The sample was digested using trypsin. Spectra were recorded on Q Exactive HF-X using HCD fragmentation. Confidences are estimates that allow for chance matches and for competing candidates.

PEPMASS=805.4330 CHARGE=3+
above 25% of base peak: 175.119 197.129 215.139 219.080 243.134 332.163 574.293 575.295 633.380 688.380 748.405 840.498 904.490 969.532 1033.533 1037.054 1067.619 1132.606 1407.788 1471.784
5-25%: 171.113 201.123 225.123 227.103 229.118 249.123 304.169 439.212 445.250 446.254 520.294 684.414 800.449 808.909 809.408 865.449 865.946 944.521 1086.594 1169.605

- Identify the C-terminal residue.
  R, that is, arginine.

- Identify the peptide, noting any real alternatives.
  ELVDASSLKPEIVEGVDIM[+15.9949]VVR 0.99

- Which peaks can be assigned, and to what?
  215.14 a2
243.13 b2
904.49 y8
1471.78 y13
1033.53 y9
748.41 y6
840.50 y8-CH4SO
175.12 y1
969.53 y9-CH4SO
633.38 y5
1407.79 y13-CH4SO
1037.05 y19++
1132.61 y10
520.29 y4
1169.61 b11
201.12 int SL
225.12 b2-H2O
439.21 b4-H2O
227.10 int PE
1086.59 y20++
800.45 y14++
229.12 int VE

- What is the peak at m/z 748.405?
  m/z 748.405 is assigned as y6, that is, the last 6 residues (DIMVVR), charge 1+.